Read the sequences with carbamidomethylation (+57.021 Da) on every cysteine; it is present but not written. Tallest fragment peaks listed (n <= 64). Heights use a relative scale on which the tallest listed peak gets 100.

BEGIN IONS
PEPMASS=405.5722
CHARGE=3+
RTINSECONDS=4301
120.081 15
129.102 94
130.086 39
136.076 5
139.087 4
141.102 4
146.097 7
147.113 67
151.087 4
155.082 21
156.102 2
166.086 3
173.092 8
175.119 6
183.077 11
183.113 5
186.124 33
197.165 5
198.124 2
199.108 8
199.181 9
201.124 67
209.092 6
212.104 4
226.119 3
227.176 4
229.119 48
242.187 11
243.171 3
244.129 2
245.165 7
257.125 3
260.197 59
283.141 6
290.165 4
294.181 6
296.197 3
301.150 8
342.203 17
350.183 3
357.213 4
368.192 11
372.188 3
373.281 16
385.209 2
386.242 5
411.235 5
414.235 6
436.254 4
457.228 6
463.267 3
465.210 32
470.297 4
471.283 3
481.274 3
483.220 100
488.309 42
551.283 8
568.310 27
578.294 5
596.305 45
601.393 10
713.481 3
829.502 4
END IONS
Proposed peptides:
  EAGKDLLDILK, probability 0.99
PTMs: none
Elemental formula: C54H95N13O18
Calculated monoisotopic mass: 1213.6918 Da
Mass error: +2.4 ppm
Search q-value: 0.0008
Protein's organism: Treponema denticola
Observed mass: 1213.695 Da
Stretches of unproven order: E1-K4, D5-L6
Ions assigned:
y(1)-H2O 129.102
y(1)-NH3 130.086
y(1) 147.113
a(2) 173.092
b(2)-H2O 183.077
int(GK) 186.124
int(LL-CO) 199.181
int(DL-CO) 201.124
int(LL) 227.176
int(DL) 229.119
y(2)-H2O 242.187
y(2)-NH3 243.171
int(KD) 244.129
y(2) 260.197
int(GKD) 301.150
int(DLL) 342.203
int(KDL) 357.213
b(4)-H2O 368.192
int(AGKD) 372.188
y(3) 373.281
int(GKDL) 414.235
int(DLLD) 457.228
y(4)-H2O 470.297
y(4)-NH3 471.283
b(5)-H2O 483.220
y(4) 488.309
b(6)-H2O 596.305
y(5) 601.393
y(7) 829.502

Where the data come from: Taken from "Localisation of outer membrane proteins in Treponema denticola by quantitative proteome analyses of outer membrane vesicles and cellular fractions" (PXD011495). Sample origin: Treponema denticola ATCC 35405. The proteins were cleaved with trypsin. Setup: Q Exactive, HCD.